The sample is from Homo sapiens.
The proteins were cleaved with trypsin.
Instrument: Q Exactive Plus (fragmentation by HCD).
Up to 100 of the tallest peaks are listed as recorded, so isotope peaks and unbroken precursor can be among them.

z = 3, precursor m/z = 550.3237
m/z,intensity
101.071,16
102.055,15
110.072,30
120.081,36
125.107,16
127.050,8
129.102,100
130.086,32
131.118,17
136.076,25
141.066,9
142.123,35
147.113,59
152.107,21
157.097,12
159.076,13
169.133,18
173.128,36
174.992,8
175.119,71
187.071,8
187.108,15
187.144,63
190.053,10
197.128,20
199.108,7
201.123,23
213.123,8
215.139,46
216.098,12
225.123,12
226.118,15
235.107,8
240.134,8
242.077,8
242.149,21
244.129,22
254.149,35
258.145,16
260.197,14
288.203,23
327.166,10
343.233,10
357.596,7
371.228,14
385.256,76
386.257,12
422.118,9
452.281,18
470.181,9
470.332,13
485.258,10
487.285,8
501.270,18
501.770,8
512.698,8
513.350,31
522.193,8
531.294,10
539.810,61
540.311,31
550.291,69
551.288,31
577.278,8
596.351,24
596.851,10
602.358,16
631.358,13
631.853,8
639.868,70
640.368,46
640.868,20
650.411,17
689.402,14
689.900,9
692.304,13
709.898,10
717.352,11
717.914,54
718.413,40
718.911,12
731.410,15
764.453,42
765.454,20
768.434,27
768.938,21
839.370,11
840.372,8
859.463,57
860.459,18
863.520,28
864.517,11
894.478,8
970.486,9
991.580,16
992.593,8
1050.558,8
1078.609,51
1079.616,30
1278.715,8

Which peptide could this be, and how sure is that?
LTGVSISQVNHKPLR (confidence 0.99)

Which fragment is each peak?
Q immonium = 101.07, H immonium = 110.07, int(GV-CO) = 129.10, int(TG-H2O) = 141.07, int(GV) = 157.10, int(TG) = 159.08, int(SI-CO) = 173.13, y1 = 175.12, int(VS) = 187.11, a2 = 187.14, b2-H2O = 197.13, int(SI) = 201.12, b2 = 215.14, int(SQ) = 216.10, int(GVS-H2O) = 226.12, int(TGV-H2O) = 240.13, int(GVS) = 244.13, b3-H2O = 254.15, int(TGV) = 258.15, y2 = 288.20, a4 = 343.23, b4 = 371.23, y3 = 385.26, y3 iso1 = 386.26, y4 = 513.35, y9-NH3²⁺ = 531.29, y9²⁺ = 539.81, y9²⁺ iso1 = 540.31, y10²⁺ = 596.35, y10²⁺ iso1 = 596.85, y11-NH3²⁺ = 631.36, y11-NH3²⁺ iso1 = 631.85, y11²⁺ = 639.87, y11²⁺ iso1 = 640.37, y11²⁺ iso2 = 640.87, y5 = 650.41, y12²⁺ = 689.40, y12²⁺ iso1 = 689.90, y13²⁺ = 717.91, y13²⁺ iso1 = 718.41, y13²⁺ iso2 = 718.91, y6 = 764.45, y6 iso1 = 765.45, y14²⁺ = 768.43, y14²⁺ iso1 = 768.94, y7 = 863.52, y7 iso1 = 864.52, y8 = 991.58, y9 = 1078.61, y9 iso1 = 1079.62